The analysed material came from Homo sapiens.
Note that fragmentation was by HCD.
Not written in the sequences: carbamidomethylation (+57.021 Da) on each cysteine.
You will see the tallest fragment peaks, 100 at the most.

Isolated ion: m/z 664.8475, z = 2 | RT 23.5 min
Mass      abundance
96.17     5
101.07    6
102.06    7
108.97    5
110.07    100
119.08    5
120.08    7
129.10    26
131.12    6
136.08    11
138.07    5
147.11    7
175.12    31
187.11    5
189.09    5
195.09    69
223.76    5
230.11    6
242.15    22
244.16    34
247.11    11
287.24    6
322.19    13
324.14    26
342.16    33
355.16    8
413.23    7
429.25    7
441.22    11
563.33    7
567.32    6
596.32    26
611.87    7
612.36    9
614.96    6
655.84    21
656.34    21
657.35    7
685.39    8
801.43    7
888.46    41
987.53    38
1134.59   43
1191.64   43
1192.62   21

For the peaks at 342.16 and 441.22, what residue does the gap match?
The residue matching the gap of 99.06 is valine (V), residue mass 99.07.

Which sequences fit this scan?
#1 HGFVSTHFLQR - 0.99

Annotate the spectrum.
110.07 H immonium; 195.09 b2; 1191.64 y10; 1134.59 y9; 888.46 y7; 987.53 y8; 342.16 b3; 175.12 y1; 324.14 b3-H2O; 596.32 y10^2; 242.15 internal LQ; 656.34 precursor-NH3^2; 655.84 precursor-H2O^2; 441.22 b4; 120.08 F immonium; 563.33 y4; 801.43 y6; 413.23 a4; 101.07 Q immonium; 189.09 internal ST

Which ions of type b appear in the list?
b2, b3 and b4.

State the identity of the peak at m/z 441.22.
The peak at m/z 441.22 is assigned to b4, which represents the first 4 residues (HGFV), charge 1+.

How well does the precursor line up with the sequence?
m/z calculated: 664.8466. Resulting error: +1.4 ppm.

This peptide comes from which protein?
Nuclear receptor coactivator 3 (NCOA3, Q9Y6Q9), residues 361 to 371.